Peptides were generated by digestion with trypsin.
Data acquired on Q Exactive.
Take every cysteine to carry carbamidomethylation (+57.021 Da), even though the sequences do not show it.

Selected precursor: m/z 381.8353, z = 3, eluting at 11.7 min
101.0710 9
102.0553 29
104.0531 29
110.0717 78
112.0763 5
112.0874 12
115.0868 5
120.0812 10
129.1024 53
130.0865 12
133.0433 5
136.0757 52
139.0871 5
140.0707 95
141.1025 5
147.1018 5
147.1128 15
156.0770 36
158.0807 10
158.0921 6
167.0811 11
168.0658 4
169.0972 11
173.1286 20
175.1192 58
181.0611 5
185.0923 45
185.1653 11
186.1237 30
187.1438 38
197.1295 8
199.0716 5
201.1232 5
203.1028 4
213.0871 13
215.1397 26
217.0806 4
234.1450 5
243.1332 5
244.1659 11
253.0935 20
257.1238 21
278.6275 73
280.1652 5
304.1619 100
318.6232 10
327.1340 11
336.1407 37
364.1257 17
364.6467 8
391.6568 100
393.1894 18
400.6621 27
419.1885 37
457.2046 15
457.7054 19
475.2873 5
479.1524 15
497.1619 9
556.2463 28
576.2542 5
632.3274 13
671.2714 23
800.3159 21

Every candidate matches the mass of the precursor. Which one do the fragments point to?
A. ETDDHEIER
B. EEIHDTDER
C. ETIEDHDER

C, sequence ETIEDHDER. Match counts for b and y ions: 4 for A, 3 for B and 10 for C.

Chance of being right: 0.99
Annotation:
102.0553,a(1)+
110.0717,immonium H
112.0874,immonium R-NH3
158.0921,y(1)-NH3+
175.1192,y(1)+
187.1438,TI-CO internal
197.1295,TI-H2O internal
203.1028,a(2)+
213.0871,b(2)-H2O+
215.1397,TI internal
243.1332,IE internal
253.0935,DH internal
278.6275,y(4)++
304.1619,y(2)+
327.1340,y(5)-H2O++
336.1407,y(5)++
391.6568,y(6)-H2O++
400.6621,y(6)++
419.1885,y(3)+
457.2046,y(7)++
497.1619,EDHD internal
556.2463,y(4)+
671.2714,y(5)+
800.3159,y(6)+